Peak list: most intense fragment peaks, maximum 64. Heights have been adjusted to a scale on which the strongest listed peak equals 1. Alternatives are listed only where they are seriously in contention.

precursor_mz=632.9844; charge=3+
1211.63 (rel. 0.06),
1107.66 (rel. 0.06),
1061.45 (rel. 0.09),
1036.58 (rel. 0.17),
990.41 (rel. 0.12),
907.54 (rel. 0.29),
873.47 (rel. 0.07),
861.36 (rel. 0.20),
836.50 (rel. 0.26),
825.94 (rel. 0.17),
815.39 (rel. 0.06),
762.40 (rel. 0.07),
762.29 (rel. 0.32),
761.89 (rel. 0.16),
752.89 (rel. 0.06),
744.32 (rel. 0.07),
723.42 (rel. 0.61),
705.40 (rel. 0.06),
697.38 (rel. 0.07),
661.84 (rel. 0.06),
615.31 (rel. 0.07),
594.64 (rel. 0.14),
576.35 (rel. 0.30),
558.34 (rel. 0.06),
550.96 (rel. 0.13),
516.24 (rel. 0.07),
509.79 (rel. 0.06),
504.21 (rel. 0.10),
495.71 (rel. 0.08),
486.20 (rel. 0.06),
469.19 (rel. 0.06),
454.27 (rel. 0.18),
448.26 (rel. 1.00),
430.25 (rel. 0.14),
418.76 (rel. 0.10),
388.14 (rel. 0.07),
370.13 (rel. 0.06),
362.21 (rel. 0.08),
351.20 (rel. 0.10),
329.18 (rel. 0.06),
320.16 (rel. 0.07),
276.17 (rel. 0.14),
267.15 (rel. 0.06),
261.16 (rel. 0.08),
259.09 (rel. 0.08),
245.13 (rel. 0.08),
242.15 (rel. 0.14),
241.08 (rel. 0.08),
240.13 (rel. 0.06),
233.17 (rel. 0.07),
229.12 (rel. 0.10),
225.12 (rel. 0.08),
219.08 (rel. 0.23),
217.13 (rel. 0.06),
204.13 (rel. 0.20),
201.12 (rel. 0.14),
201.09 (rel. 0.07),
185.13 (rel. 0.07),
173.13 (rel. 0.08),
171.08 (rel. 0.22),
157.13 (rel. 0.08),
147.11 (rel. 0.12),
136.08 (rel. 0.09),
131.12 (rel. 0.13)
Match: DMKEEEVEALFKPFGK, 0.99
Mods: none
Chemical formula: C86H133N19O27S
Precursor error: -1.3 ppm
Bond coverage: 13 of 15
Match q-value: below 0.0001
Neutral mass: 1895.931 Da
Stretches of unproven order: E5-V7
Explained peaks: 147.11 is y(1) | 204.13 is y(2) | 351.20 is y(3) | 448.26 is y(4) | 576.35 is y(5) | 723.42 is y(6) | 362.21 is y(6)^2 | 836.50 is y(7) | 418.76 is y(7)^2 | 907.54 is y(8) | 454.27 is y(8)^2 | 1036.58 is y(9) | 761.89 is y(13)^2 | 825.94 is y(14)^2 | 550.96 is y(14)^3 | 594.64 is y(15)^3 | 504.21 is b(4) | 861.36 is b(7) | 990.41 is b(8) | 495.71 is b(8)^2 | 1061.45 is b(9) | 430.25 is y(4)-H2O | 509.79 is y(9)-H2O^2 | 752.89 is y(13)-H2O^2 | 486.20 is b(4)-H2O | 219.08 is a(2) | 157.13 is int AL-CO | 185.13 is int AL | 201.09 is int EA | 201.12 is int EV-CO | 217.13 is int PF-CO | 229.12 is int EV | 233.17 is int LF-CO | 241.08 is int EE-H2O | 245.13 is int PF | 259.09 is int EE | 261.16 is int LF | 276.17 is int FK | 370.13 is int EEE-H2O | 388.14 is int EEE

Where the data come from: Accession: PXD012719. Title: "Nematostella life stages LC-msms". The sample comes from Nematostella vectensis. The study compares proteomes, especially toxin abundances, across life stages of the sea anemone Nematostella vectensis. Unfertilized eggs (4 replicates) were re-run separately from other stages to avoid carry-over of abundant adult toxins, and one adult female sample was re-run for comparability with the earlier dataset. enzyme=trypsin. Mass spectrometer: Q Exactive. Fragmentation method: HCD.